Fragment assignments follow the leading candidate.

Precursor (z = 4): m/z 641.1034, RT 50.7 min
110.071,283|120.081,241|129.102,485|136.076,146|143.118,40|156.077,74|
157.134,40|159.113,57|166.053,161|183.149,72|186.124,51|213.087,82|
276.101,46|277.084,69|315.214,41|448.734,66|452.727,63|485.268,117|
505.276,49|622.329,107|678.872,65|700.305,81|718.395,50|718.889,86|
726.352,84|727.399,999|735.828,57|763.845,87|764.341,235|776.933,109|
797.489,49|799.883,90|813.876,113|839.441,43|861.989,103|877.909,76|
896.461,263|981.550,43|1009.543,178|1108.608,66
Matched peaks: y5^2+ (315.214), y11^2+ (622.329), y12^2+ (678.872), y13^2+ (727.399), y13^3+ (485.268), y14^2+ (776.933), y16^2+ (861.989), b7 (726.352), b8 (839.441), b9 (896.461), b9^2+ (448.734), b10 (1009.543), b10^2+ (505.276), b11 (1108.608), y13-H2O^2+ (718.395), y13-NH3^2+ (718.889), a10 (981.550)
Top hit: NSDRPGVLGIVPLQGQGEDKRRVA, probability 90%
Modifications: none
Elemental formula: C108H185N37O35
Monoisotopic mass: 2560.3834 Da
Mass error: +0.4 ppm
Matched intensity: 48%
Protein match: Coronin-7 (CORO7, P57737)
Protein's organism: Homo sapiens

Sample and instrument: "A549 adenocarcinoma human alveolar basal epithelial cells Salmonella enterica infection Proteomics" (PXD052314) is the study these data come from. The study's record names Escherichia coli and Homo sapiens. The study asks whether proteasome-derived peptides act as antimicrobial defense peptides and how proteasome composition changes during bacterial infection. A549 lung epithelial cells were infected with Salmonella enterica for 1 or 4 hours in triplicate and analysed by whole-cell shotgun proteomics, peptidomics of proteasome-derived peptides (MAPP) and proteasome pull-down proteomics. A549 cells infected with Salmonella enterica; MAPP proteasome-peptide isolation, proteasome pull-down and whole-cell extract; trypsin digestion for shotgun; label-free LC-MS/MS on Orbitrap Exploris 480. Experimental condition: strain: A549; material: cells. The peptides under study were measured in the absence of a protease digestion step. The instrument was Orbitrap Exploris 480, and the fragmentation method was HCD.